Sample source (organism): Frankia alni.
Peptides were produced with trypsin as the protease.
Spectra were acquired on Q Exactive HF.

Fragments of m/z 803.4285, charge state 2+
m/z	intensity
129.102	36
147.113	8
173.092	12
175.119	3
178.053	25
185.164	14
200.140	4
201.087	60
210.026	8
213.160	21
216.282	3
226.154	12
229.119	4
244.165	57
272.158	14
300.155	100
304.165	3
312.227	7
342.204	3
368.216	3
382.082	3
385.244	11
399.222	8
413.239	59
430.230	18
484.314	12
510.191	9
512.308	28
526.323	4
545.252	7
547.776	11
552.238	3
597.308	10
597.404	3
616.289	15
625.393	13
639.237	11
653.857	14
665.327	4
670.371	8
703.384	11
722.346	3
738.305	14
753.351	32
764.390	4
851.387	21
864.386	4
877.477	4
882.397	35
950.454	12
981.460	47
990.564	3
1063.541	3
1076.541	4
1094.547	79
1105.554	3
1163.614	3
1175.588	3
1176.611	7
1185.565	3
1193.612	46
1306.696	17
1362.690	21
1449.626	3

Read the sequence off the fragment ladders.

The neutral mass calculated from the precursor m/z 803.4285 and charge 2+ is 1604.842 Da.

Here is the y series, read from the C-terminus and starting from water plus a proton (19.018):
y1 147.113: +128.095 = K
y2 244.165: +97.052 = P
y(n) 430.230: +186.065 = a gap that could be W, or A + D, or E + G
y(n) 545.252: +115.022 = D
y(n) 616.289: +71.037 = A
y(n) 753.351: +137.062 = H
y(n) 882.397: +129.046 = E
y(n) 981.460: +99.063 = V
y(n) 1094.547: +113.087 = L/I
y(n) 1193.612: +99.065 = V
y(n) 1306.696: +113.084 = L/I
Last y ion to whole peptide (MH+): 299.15 = a gap that could be L/I + W

b ions in order from the N-terminus, measured from a proton (1.007):
b2 201.087: +200.080 = a gap that could be A + E
b3 300.155: +99.068 = V
b4 413.239: +113.084 = L/I
b5 512.308: +99.069 = V
b6 625.393: +113.085 = L/I
b(n) 990.564: +365.171 = a gap that this step does not resolve
b(n) 1176.611: +186.047 = a gap that could be A + D, or E + G
b(n) 1362.690: +186.079 = a gap that could be W, or A + D, or E + G
Last b ion to whole peptide (MH+, less water): 225.15 = a gap that could be K + P

Sequence with mass gaps: [200.080 Da]VLVLVEHAD[186.079 Da]PK. I and L are not distinguished.

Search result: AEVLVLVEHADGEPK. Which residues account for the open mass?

The gap of 200.080 is AE, calculated 200.080.
The gap of 186.079 is GE, calculated 186.064.
Its calculated mass is 1604.841 Da, and the precursor gives 1604.842.

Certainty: 99%
Matched peaks:
y1-H2O 129.10
y1 147.11
a2 173.09
int VL-CO 185.16
b2 201.09
int VL 213.16
y2-H2O 226.15
int EV 229.12
y2 244.17
a3 272.16
b3 300.16
int VLV 312.23
int EVL 342.20
a4 385.24
b4 413.24
y4 430.23
a5 484.31
b5 512.31
y5 545.25
y10++ 547.78
y11++ 597.31
y6 616.29
b6 625.39
y12++ 653.86
y13++ 703.38
y7 753.35
y8-H2O 864.39
y8 882.40
y9 981.46
b9 990.56
y10-H2O 1076.54
y10 1094.55
b11 1176.61
y11 1193.61
y12 1306.70
b13 1362.69